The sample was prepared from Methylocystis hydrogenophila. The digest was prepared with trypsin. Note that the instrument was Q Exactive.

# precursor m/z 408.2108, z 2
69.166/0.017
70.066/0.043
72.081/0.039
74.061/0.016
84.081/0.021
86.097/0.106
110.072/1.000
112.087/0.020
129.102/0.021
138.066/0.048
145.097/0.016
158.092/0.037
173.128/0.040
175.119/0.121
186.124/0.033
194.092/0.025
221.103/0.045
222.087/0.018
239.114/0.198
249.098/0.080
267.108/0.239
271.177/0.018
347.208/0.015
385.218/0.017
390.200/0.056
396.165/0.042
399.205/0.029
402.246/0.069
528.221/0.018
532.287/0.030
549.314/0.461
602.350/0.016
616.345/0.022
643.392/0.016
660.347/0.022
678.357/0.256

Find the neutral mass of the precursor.
814.407 Da = 2 × (m/z − 1.00728).

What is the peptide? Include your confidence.
HEFGGLR (confidence 99%)

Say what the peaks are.
  110.072 imm H
  549.314 y5
  678.357 y6
  267.108 b2
  239.114 a2
  175.119 y1
  86.097 imm L/I
  249.098 b2-H2O
  402.246 y4
  396.165 b3-H2O
  158.092 y1-NH3
  532.287 y5-NH3
  399.205 prec-H2O^2
  660.347 y6-H2O
  112.087 imm R-NH3
  271.177 y2-NH3
  528.221 b5
  385.218 y4-NH3

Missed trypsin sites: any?
The peptide contains none.

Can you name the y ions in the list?
y1, y4, y5 and y6.